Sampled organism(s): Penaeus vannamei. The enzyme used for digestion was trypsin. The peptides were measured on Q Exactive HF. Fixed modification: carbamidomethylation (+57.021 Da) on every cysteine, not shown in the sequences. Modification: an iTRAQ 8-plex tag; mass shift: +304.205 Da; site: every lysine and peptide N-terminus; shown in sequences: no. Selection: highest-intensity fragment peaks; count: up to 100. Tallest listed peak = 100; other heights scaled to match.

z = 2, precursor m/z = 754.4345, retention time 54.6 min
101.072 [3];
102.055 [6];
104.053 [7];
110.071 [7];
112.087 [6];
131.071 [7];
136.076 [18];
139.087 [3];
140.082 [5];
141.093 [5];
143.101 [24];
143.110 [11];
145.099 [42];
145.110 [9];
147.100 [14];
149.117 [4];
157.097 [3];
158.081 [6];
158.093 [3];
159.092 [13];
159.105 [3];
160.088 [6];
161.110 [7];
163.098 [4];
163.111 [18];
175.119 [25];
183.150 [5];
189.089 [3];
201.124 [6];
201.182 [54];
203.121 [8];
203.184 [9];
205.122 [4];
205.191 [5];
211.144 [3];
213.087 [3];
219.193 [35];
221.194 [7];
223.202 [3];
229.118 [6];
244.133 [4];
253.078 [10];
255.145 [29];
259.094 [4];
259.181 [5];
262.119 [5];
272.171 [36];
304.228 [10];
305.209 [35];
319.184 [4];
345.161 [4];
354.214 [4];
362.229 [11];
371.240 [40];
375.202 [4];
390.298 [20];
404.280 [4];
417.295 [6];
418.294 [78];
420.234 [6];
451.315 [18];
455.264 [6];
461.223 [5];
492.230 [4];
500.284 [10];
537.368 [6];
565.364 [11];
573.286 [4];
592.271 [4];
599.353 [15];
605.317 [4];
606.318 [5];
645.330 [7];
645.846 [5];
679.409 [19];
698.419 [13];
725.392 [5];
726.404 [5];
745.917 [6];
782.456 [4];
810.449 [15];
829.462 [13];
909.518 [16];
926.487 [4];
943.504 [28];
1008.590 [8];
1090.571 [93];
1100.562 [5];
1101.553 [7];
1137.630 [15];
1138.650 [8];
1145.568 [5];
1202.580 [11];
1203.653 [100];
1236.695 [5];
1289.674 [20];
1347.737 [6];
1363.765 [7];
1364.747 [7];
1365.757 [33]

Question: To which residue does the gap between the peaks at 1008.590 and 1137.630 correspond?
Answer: A difference of 129.040 is observed; it matches glutamate (E), residue mass 129.043.

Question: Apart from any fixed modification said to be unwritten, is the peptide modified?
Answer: No modification to report.

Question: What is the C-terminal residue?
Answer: Arginine, written R.

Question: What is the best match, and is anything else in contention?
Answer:
1. IFNMVVEVPR: very high

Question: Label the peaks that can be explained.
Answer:
102.055  immonium E
104.053  immonium M
112.087  immonium R-NH3
158.093  y1-NH3+
175.119  y1+
201.124  int. VE-CO
229.118  int. VE
255.145  y2-NH3+
262.119  int. FN
272.171  y2+
345.161  int. NMV
354.214  y3-NH3+
371.240  y3+
390.298  a1+
418.294  b1+
492.230  int. FNMV
500.284  y4+
537.368  a2+
565.364  b2+
599.353  y5+
679.409  b3+
698.419  y6+
745.917  precursor-NH3++
782.456  a4+
810.449  b4+
829.462  y7+
909.518  b5+
926.487  y8-NH3+
943.504  y8+
1008.590  b6+
1090.571  y9+
1137.630  b7+
1236.695  b8+

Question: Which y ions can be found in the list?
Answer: y1, y2, y3, y4, y5, y6, y7, y8 and y9.